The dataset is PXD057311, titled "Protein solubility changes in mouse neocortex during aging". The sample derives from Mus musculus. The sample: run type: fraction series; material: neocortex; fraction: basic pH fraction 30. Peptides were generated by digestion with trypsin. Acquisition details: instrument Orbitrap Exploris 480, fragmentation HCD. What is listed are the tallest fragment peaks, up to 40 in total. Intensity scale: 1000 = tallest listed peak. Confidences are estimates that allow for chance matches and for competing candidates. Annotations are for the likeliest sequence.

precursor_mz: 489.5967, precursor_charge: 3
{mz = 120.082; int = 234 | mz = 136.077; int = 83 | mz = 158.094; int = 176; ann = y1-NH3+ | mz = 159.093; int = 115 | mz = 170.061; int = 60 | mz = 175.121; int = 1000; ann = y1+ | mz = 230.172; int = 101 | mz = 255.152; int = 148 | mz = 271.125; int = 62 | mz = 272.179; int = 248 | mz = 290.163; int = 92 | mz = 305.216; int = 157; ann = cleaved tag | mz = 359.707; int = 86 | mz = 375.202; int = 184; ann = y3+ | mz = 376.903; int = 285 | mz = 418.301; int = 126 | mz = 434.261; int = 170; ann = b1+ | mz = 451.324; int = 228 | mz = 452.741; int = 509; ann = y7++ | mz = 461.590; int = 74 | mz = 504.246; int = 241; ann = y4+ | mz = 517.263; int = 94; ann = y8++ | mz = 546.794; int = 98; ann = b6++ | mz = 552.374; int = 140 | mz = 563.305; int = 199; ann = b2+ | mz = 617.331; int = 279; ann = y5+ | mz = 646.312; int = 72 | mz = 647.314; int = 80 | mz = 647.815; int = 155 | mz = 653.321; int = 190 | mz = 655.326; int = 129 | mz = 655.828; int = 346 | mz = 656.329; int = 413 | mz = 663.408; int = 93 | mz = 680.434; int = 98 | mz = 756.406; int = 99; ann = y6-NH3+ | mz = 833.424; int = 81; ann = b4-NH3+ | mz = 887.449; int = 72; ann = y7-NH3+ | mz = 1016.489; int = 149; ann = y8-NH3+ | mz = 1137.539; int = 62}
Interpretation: [TMTpro]-EEMRLEAER (prob. 99%)
Calculated mass: 1465.7520 Da | Matched intensity: 49% | Cleavages seen: 6 of 8 | Protein: Caldesmon 1 (Cald1, E9QA15) | Residues: 16-24 | Stretches of unproven order: M3-R4, A7-E8